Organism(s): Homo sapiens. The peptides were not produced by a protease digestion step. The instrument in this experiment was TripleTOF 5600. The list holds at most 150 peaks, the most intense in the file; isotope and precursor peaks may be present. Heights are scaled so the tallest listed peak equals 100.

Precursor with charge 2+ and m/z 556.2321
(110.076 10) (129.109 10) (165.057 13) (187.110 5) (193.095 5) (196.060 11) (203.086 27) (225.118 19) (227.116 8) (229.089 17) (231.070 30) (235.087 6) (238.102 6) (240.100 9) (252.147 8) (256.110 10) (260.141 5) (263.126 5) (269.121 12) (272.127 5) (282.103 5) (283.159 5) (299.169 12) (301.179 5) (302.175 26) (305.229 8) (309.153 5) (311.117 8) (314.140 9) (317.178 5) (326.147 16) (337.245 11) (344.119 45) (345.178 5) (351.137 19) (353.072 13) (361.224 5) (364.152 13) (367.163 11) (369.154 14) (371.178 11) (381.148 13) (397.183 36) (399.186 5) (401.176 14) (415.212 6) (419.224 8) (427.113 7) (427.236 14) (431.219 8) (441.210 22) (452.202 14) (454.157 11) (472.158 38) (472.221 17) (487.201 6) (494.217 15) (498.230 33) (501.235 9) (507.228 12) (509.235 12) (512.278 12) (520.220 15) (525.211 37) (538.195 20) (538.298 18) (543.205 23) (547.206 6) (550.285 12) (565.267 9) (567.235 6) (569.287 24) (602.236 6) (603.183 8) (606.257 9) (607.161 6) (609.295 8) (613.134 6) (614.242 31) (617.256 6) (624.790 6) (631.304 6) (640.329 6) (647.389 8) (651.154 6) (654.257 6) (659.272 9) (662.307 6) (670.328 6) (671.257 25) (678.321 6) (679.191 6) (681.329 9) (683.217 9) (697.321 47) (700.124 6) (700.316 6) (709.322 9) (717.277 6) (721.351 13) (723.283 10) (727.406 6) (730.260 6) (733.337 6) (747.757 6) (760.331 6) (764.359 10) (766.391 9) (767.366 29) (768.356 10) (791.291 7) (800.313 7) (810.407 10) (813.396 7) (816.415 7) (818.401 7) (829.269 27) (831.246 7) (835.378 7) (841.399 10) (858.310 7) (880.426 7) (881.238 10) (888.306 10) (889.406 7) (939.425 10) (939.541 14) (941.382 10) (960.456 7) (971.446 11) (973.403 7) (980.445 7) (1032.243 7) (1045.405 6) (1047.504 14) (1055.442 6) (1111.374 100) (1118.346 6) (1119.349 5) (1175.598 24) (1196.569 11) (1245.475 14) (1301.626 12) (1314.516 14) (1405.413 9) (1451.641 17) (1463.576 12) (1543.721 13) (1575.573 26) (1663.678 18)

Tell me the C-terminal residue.
The residue is glycine (G).

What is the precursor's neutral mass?
That works out to 1110.450 Da: (m/z − 1.00728) × 2.

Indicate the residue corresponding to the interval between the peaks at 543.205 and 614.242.
Spacing 71.037 -> alanine (A), residue mass 71.037.

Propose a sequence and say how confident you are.
#1 (+42.01)-ADDAGAAGGPGGPG (0.99)

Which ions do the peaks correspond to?
441.210 is y6, 498.230 is y7, 569.287 is y8, 640.329 is y9, 697.321 is y10, 768.356 is y11, 229.089 is b2, 344.119 is b3, 472.158 is b5, 543.205 is b6, 614.242 is b7, 671.257 is b8, 269.121 is y4-18, 980.445 is y13-18, 454.157 is b5-18, 525.211 is b6-18, 309.153 is int PGGP

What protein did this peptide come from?
Small ribosomal subunit protein uS5 (RPS2, P15880), residues 2 to 15.